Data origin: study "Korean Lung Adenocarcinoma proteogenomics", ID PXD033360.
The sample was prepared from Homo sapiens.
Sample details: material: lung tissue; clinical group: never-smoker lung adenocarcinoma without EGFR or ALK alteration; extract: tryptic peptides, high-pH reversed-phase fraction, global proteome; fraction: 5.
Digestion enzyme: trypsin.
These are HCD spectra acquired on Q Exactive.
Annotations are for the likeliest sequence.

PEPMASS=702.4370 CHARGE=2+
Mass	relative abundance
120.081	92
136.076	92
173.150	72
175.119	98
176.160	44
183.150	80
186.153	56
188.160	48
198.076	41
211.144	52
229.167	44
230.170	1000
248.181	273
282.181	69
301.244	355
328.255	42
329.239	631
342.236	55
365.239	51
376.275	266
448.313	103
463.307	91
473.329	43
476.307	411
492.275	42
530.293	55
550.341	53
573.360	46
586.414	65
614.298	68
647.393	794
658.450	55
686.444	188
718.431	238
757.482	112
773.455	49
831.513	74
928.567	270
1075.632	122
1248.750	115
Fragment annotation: Imm-F (120.081), PL-CO internal (183.150), PL internal (211.144), tag ion (230.170), PLA internal (282.181), a1 (301.244), b1 (329.239), y1 (376.275), a2 (448.313), y2 (463.307), b2 (476.307), y3 (550.341), b3 (573.360), y4 (647.393), a4 (658.450), b4 (686.444), y5 (718.431), b5 (757.482), y6 (831.513), y7 (928.567), y8 (1075.632)
Interpretation: (+229.16)-VFPLAPSSK(+229.16) (near certain)
Modifications: a TMT 6/10/11-plex tag on the N-terminus and a TMT 6/10/11-plex tag on K9 | Formula: C61[13C]8H112N12[15N]2O16 | Theoretical neutral mass: 1402.8590 Da | Bonds covered: 8 of 8 | Peptide ends: one end was not made by the enzyme | Residues whose order the peaks leave open: none